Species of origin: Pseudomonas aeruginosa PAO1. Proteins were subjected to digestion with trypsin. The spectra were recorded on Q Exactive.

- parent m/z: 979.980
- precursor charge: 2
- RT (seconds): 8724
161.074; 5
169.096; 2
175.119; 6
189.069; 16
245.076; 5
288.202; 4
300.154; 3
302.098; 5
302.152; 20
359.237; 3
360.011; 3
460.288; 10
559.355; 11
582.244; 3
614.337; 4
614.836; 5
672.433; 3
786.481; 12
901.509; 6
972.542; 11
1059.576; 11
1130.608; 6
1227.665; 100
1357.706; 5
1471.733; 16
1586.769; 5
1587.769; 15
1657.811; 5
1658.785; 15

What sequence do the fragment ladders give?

The precursor's neutral mass is 1957.945 Da, given m/z 979.980 and charge 2+.

Stepping through the y ions from the C-terminus, beginning from water plus a proton (19.018):
y1 175.119: +156.101 = R
y2 288.202: +113.083 = L/I
y3 359.237: +71.035 = A
y4 460.288: +101.051 = T
y5 559.355: +99.067 = V
y6 672.433: +113.078 = L/I
y7 786.481: +114.048 = N
y8 901.509: +115.028 = D
y9 972.542: +71.033 = A
y10 1059.576: +87.034 = S
y11 1130.608: +71.032 = A
y12 1227.665: +97.057 = P
y14 1471.733: +244.068 = a gap, perhaps D + E
y15 1586.769: +115.036 = D
y16 1657.811: +71.042 = A
Intact peptide (MH+) less the final y ion: 301.14 = an unassigned stretch

The b-ion series, read from the N-terminus, with a start of 1.007 (one proton):
b2 189.069: +188.062 = a gap, perhaps G + M, or S + T
b3 302.152: +113.083 = L/I

Partial sequence: [188.062 Da]LAD[244.068 Da]PASADNLVTALR. I and L are not distinguished.

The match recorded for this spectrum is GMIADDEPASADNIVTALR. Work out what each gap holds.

GM accounts for the 188.062 gap (calc. 188.062).
DE accounts for the 244.068 gap (calc. 244.070).
The peptide's calculated mass is 1957.942 Da.

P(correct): 99%
Fragment ions: 161.074 -> a(2) | 169.096 -> int. PA | 175.119 -> y(1) | 189.069 -> b(2) | 245.076 -> int. DE | 288.202 -> y(2) | 300.154 -> int. IAD | 302.098 -> int. ADD | 302.152 -> b(3) | 359.237 -> y(3) | 460.288 -> y(4) | 559.355 -> y(5) | 614.337 -> y(12)²⁺ | 614.836 -> y(12)²⁺ 13C | 672.433 -> y(6) | 786.481 -> y(7) | 901.509 -> y(8) | 972.542 -> y(9) | 1059.576 -> y(10) | 1130.608 -> y(11) | 1227.665 -> y(12) | 1471.733 -> y(14) | 1586.769 -> y(15) | 1657.811 -> y(16)